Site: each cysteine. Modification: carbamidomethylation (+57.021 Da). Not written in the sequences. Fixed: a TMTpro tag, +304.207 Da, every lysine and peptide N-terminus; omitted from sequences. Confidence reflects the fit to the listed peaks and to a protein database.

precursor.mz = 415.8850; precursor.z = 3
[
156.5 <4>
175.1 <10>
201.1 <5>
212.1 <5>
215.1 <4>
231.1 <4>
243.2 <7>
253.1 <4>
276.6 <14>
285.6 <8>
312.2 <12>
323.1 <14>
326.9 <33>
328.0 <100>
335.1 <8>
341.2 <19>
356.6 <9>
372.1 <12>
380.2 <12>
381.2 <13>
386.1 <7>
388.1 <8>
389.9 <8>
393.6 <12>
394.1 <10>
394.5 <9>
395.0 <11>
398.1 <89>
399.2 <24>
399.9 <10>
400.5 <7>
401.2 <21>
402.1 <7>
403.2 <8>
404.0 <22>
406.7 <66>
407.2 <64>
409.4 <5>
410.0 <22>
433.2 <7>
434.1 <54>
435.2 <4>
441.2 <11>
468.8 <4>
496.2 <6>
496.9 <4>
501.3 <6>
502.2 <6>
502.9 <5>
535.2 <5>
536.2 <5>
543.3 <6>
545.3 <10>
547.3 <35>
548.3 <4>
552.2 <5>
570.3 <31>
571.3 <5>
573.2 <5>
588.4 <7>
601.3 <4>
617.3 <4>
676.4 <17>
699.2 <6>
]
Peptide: ELEEEHR
Confidence in the match: very high
Runners-up: none close
Modified residues: only the fixed ones; Formula: C46[13C]7H85N13[15N]2O19; Calculated monoisotopic mass: 1244.6322 Da; Mass error: +0.8 ppm; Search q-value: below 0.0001; Order taken from the database: none
Fragment matches:
- 175.1: y1
- 312.2: y2
- 441.2: y3
- 570.3: y4
- 285.6: y4^2+
- 699.2: y5
- 406.7: y6^2+
- 434.1: b1
- 547.3: b2
- 676.4: b3
- 403.2: b4^2+
- 536.2: b6^2+
- 276.6: y4-H2O^2+
- 341.2: y5-H2O^2+
- 410.0: precursor-H2O^3+
- 435.2: b1 13C
- 548.3: b2 13C
- 571.3: y4 13C

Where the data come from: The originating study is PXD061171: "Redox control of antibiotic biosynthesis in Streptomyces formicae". The analysed material came from Streptomyces formicae. Recorded for this sample: material: whole-cell biomass; medium: SFM agar; time: 5 days growth. The peptides result from digestion with trypsin. Instrument used: Orbitrap Eclipse. Fragmentation used: CID. Low-resolution MS/MS; allow 0.5 m/z on fragment masses.